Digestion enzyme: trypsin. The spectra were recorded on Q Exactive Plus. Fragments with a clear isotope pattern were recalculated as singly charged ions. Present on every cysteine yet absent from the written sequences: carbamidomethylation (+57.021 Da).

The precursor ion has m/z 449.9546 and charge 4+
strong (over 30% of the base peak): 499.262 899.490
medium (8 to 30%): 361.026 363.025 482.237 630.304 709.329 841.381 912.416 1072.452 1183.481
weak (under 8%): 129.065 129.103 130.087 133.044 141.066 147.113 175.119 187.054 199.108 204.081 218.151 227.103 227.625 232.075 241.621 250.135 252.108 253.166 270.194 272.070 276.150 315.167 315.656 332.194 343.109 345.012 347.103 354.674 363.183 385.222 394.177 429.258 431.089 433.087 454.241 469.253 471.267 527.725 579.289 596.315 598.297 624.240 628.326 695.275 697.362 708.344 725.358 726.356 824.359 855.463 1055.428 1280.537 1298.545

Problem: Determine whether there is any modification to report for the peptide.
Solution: No, nothing to report.

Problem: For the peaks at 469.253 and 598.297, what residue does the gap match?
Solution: The distance between the peaks is 129.044, which fits the residue mass of glutamate (E), 129.043.

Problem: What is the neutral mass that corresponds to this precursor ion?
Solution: 1795.789 Da, from (m/z − 1.00728) × 4.

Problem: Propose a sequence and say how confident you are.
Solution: LRDNPECADQEHNAK
Match confidence: 99%
Other candidates: n/a

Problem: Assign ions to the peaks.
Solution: y1 = 147.113; y2 = 218.151; y3 = 332.194; y4 = 469.253; y5 = 598.297; y6 = 726.356; y7 = 841.381; y8 = 912.416; y9 = 1072.452; y11 = 1298.545; b2 = 270.194; b3 = 385.222; b4 = 499.262; b4^2 = 250.135; b5 = 596.315; b6 = 725.358; b6^2 = 363.183; y1-H2O = 129.103; y1-NH3 = 130.087; y3-NH3 = 315.167; y6-NH3 = 709.329; y7-NH3 = 824.359; y9-NH3 = 1055.428; y10-H2O = 1183.481; y11-H2O = 1280.537; b2-NH3 = 253.166; b4-NH3 = 482.237; b4-NH3^2 = 241.621; b5-NH3 = 579.289; b6-NH3^2 = 354.674; a4 = 471.267; a6 = 697.362; int. PE-CO = 199.108; int. CA-CO = 204.081; int. PE = 227.103; int. CA = 232.075; int. HN = 252.108; int. CAD = 347.103; imm(C(cam)) = 133.044